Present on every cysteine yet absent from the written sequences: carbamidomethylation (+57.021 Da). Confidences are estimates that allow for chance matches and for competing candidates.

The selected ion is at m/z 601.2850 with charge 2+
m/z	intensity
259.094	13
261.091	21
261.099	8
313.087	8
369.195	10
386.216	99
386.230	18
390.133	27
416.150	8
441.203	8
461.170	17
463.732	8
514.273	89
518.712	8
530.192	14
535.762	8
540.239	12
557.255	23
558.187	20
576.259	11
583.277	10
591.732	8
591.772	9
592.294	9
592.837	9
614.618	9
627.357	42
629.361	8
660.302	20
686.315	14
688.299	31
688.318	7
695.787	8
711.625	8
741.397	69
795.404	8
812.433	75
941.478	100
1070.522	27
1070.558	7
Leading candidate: MEEANIQPNR [firm]
Intensity explained: 73%; Organism: Homo sapiens; Precursor neutral mass: 1200.555 Da
Ion assignments:
- 941.478: y8
- 386.216: y3
- 514.273: y4
- 812.433: y7
- 741.397: y6
- 627.357: y5
- 688.299: b6
- 1070.522: y9
- 390.133: b3
- 261.091: b2
- 558.187: b5-NH3
- 660.302: a6
- 461.170: b4
- 259.094: internal EE
- 535.762: y9++
- 795.404: y7-NH3

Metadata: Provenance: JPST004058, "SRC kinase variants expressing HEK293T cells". The material is from Homo sapiens. Recorded for this sample: strain: HEK293T; material: cell lysate; extract: TiO2 phosphopeptide enrichment. The protease here was trypsin.